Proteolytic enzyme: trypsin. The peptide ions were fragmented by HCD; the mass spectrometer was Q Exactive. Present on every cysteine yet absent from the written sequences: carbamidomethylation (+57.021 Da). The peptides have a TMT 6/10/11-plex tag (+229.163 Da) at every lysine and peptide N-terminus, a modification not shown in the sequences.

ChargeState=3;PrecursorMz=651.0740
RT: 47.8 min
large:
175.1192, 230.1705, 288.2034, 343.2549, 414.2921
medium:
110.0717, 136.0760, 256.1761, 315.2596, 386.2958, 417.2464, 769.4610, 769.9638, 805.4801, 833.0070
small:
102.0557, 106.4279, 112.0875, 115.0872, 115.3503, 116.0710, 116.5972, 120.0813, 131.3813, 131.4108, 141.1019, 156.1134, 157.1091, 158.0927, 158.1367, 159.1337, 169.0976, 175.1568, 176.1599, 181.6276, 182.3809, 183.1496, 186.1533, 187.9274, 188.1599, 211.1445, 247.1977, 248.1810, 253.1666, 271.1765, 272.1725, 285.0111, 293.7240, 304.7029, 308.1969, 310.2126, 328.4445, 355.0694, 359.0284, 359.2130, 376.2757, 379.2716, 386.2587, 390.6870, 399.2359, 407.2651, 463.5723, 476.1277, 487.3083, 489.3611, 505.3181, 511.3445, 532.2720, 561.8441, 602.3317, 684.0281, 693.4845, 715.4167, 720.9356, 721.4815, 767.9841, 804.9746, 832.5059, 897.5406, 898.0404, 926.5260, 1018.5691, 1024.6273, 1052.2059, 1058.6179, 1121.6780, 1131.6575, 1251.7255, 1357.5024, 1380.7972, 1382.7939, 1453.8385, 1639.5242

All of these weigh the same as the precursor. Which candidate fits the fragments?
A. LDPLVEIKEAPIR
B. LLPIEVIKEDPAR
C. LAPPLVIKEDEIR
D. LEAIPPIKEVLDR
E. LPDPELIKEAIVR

C (LAPPLVIKEDEIR). The counts of b and y ions that match are 5 for A, 3 for B, 15 for C, 3 for D and 3 for E.

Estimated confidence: high
Interpreted peaks: 230.1705 = cleaved tag, 414.2921 = b2+, 343.2549 = b1+, 288.2034 = y2+, 175.1192 = y1+, 315.2596 = a1+, 769.9638 = y11++ M+1, 769.4610 = y11++, 417.2464 = y3+, 805.4801 = y12++ M+1, 386.2958 = a2+, 804.9746 = y12++, 158.0927 = y1-NH3+, 1131.6575 = y7+, 721.4815 = b5+, 407.2651 = int. PPLV, 720.9356 = y10++, 271.1765 = y2-NH3+, 767.9841 = b10++, 511.3445 = b3+, 532.2720 = y4+, 112.0875 = immonium R-NH3, 211.1445 = int. PL, 715.4167 = int. IKED, 183.1496 = int. PL-CO, 102.0557 = immonium E, 1018.5691 = y6+, 832.5059 = b11++, 310.2126 = int. PLV, 141.1019 = int. AP-CO, 693.4845 = a5+, 602.3317 = int. KED, 399.2359 = y3-H2O+, 487.3083 = int. KE, 308.1969 = int. PPL, 157.1091 = y1-H2O+, 169.0976 = int. AP